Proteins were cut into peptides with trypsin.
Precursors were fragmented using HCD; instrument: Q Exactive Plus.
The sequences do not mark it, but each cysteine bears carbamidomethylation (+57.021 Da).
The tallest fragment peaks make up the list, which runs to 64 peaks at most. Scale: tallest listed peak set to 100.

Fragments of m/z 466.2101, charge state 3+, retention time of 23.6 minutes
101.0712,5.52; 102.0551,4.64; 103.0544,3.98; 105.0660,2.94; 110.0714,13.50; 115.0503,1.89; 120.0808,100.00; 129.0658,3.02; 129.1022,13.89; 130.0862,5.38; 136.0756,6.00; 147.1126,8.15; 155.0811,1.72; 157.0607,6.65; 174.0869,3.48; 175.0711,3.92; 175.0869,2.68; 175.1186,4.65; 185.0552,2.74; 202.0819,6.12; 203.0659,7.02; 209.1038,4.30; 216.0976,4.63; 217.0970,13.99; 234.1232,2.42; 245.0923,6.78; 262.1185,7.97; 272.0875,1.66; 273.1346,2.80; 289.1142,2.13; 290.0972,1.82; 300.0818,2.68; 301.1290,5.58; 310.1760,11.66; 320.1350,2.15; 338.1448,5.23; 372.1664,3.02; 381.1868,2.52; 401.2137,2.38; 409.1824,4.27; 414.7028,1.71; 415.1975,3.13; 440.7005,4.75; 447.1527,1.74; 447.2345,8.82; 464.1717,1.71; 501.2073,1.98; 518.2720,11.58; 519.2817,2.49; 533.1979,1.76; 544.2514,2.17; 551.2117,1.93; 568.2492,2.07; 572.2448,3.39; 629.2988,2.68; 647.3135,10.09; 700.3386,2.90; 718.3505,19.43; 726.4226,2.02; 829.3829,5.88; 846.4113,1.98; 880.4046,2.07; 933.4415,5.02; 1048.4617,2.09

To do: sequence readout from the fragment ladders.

The precursor is at m/z 466.2101, its charge is 3+, and its neutral mass is 1395.608 Da.

y-ion series, C-terminus onward, starting at 19.018 (water plus a proton):
y1 147.1126: +128.0948 = K
y2 310.1760: +163.0634 = Y
y3 447.2345: +137.0585 = H
y4 518.2720: +71.0375 = A
y5 647.3135: +129.0415 = E
y6 718.3505: +71.0370 = A
y7 846.4113: +128.0608 = Q
y8 933.4415: +87.0302 = S
y9 1048.4617: +115.0202 = D
Remaining mass between the last y ion and MH+: 348.15 = an unresolved gap

Start at 1.007 (a proton) and follow the b series from the N-terminus:
b2 262.1185: +261.1112 = a gap that may be F + N (this step gives no order)
b 551.2117: +289.0932 = a gap that may be C(+57.02) + E (this step gives no order)

Joining the ladders at b 262.1185 and y 1048.4617: 87.04 = S

That gives <gap 261.1112>SDSQAEAHYK; these steps do not settle the rest.

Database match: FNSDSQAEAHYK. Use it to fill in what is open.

261.1112 = FN (calculated 261.111)
Its calculated mass is 1395.606 Da, and the precursor gives 1395.608.

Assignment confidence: 0.99
Fragment assignments: 147.1126 = y1 +K, 310.1760 = y2 +Y, 447.2345 = y3 +H, 518.2720 = y4 +A, 647.3135 = y5 +E, 718.3505 = y6 +A, 846.4113 = y7 +Q, 933.4415 = y8 +S, 1048.4617 = y9 +D, 568.2492 = y10²⁺ +S, 262.1185 = b2 +FN, 551.2117 = b5 +SDS, 129.1022 = y1-H2O, 130.0862 = y1-NH3, 629.2988 = y5-H2O, 700.3386 = y6-H2O, 829.3829 = y7-NH3, 414.7028 = y7-H2O²⁺, 415.1975 = y7-NH3²⁺, 245.0923 = b2-NH3, 447.1527 = b4-NH3, 533.1979 = b5-H2O, 234.1232 = a2, 174.0869 = internal NS-CO, 175.0711 = internal SD-CO, 185.0552 = internal SD-H2O, 202.0819 = internal NS, 203.0659 = internal SD, 209.1038 = internal AH, 216.0976 = internal SQ, 272.0875 = internal SDS-H2O, 273.1346 = internal HY-CO, 290.0972 = internal SDS, 301.1290 = internal HY, 320.1350 = internal EAH-H2O, 338.1448 = internal EAH, 372.1664 = internal AHY, 409.1824 = internal AEAH, 501.2073 = internal EAHY, 101.0712 = imm. Q, 102.0551 = imm. E, 110.0714 = imm. H, 120.0808 = imm. F, 136.0756 = imm. Y